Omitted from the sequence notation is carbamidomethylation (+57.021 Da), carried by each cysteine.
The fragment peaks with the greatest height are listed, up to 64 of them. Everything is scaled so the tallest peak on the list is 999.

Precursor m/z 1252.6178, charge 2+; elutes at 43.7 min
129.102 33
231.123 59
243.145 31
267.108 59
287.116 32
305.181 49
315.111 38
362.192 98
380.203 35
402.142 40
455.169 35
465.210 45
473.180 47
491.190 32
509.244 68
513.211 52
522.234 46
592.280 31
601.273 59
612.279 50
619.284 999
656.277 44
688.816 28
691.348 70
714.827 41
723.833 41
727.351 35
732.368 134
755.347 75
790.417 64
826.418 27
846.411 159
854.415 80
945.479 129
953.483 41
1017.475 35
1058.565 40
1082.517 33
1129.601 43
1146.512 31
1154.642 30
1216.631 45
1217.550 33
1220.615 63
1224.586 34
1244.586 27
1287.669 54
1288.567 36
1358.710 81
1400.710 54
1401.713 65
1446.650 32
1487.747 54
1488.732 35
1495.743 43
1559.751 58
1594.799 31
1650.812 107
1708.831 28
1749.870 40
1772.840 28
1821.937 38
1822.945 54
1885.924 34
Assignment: NKHEM[+15.9949]VVYEAASAIVNLPGCSAK (high)
Mods: oxidation on M5
Theoretical neutral mass: 2503.2199 Da
Precursor error: +0.4 ppm
Matched intensity: 86%
Backbone bonds with an ion: 19 of 22
Protein match: Coatomer subunit gamma-1 (COPG1, Q9Y678)
Location: 261-283
Neutral mass: 2503.221 Da
Order taken from the database: N1-K2, S21-K23
Matched peaks:
129.102 33 y1-18
231.123 59 ?
243.145 31 b2
267.108 59 internal HE
287.116 32 ?
305.181 49 y3
315.111 38 internal PGC
362.192 98 b3-18
380.203 35 b3
402.142 40 internal PGCS
455.169 35 ?
465.210 45 y4
473.180 47 internal PGCSA
491.190 32 ?
509.244 68 b4
513.211 52 internal HEM[+15.9949]V
522.234 46 y5
592.280 31 b5-64
601.273 59 y6-18
612.279 50 ?
619.284 999 y6
656.277 44 b5
688.816 28 ?
691.348 70 b6-64
714.827 41 b13-18(2+)
723.833 41 b13(2+)
727.351 35 a6
732.368 134 y7
755.347 75 b6
790.417 64 b7-64
826.418 27 a7
846.411 159 y8
854.415 80 b7
945.479 129 y9
953.483 41 b8-64
1017.475 35 b8
1058.565 40 y10
1082.517 33 b9-64
1129.601 43 y11
1146.512 31 b9
1154.642 30 ?
1216.631 45 y12
1217.550 33 b10
1220.615 63 prec-64(2+)
1224.586 34 ?
1244.586 27 ?
1287.669 54 y13
1288.567 36 ?
1358.710 81 y14
1400.710 54 ?
1401.713 65 ?
1446.650 32 b13
1487.747 54 y15
1488.732 35 ?
1495.743 43 b14-64
1559.751 58 b14
1594.799 31 ?
1650.812 107 y16
1708.831 28 ?
1749.870 40 y17
1772.840 28 b16
1821.937 38 b17-64
1822.945 54 b17-64+i
1885.924 34 b17

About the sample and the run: Origin (species): Homo sapiens. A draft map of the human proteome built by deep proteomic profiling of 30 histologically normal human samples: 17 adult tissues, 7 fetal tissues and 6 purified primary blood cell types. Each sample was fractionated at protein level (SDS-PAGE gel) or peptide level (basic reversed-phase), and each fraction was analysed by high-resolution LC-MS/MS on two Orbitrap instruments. Experimental condition: clinical group: histologically normal; time: fetal; material: testis; extract: basic reversed-phase peptide fractionation; method: basic reversed-phase fractionation, LTQ Orbitrap Elite; fraction: 14. Protease: trypsin. Fragmented by HCD.